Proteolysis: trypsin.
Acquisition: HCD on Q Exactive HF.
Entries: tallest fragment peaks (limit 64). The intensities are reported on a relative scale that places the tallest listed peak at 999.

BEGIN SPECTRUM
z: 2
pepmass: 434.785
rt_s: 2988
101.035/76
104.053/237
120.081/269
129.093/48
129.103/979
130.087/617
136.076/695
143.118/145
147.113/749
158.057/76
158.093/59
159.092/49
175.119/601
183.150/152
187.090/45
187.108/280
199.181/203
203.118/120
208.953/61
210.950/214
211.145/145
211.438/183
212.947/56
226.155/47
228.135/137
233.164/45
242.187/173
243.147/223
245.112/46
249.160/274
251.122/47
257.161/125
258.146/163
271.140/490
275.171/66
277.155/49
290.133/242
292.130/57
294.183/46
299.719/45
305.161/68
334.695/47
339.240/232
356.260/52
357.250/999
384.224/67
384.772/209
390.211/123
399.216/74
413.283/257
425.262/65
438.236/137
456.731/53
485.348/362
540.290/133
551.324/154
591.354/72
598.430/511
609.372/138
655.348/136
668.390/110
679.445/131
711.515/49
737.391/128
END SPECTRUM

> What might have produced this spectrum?
[Carbamyl]-GGLLKPIK
Match confidence: 90%

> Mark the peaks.
  101.035 b1
  129.103 y1-H2O
  130.087 y1-NH3
  147.113 y1
  158.057 b2
  242.187 y2-H2O
  243.147 a3
  271.140 b3
  299.719 y5²⁺
  339.240 y3-H2O
  356.260 y6²⁺
  357.250 y3
  384.224 b4
  384.772 y7²⁺
  485.348 y4
  598.430 y5
  609.372 b6
  711.515 y6

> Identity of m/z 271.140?
That's b3 at m/z 271.140, in other words the first 3 residues (GGL), charge 1+.

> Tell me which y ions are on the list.
y1, y3, y4, y5, y6 and y7.

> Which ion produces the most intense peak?
That peak, m/z 357.250, is y3: the last 3 residues (PIK), charge 1+.

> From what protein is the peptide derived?
Probable butyrate kinase (buk, Q18CK3), residues 78 to 85.